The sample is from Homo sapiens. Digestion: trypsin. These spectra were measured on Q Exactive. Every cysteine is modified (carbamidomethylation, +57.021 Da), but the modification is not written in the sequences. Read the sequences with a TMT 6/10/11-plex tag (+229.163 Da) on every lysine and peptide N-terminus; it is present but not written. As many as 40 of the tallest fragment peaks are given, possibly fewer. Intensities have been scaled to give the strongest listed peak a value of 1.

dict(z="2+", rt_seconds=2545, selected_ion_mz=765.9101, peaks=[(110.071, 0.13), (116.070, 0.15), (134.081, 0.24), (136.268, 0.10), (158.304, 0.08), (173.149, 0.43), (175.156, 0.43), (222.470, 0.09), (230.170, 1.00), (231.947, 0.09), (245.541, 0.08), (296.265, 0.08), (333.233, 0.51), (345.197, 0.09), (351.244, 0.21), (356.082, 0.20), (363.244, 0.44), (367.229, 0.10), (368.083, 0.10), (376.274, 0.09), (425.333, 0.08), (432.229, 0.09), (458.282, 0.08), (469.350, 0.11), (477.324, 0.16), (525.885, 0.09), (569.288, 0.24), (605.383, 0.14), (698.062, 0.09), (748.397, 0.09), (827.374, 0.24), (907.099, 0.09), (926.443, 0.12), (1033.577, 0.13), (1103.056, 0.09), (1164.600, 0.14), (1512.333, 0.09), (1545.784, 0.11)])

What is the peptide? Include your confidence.
HSDEEVQTK
Est. probability: 99%
Competing matches: nothing close

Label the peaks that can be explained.
y1	376.274
y2	477.324
y3	605.383
y8	1164.600
b1	367.229
b3	569.288
b5	827.374
b6	926.443
Imm-H	110.071
whole tag	230.170

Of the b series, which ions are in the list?
b1, b3, b5 and b6.

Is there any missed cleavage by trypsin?
Missed cleavages: none.

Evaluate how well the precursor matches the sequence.
The calculated m/z comes out at 765.9118, for an error of -2.3 ppm.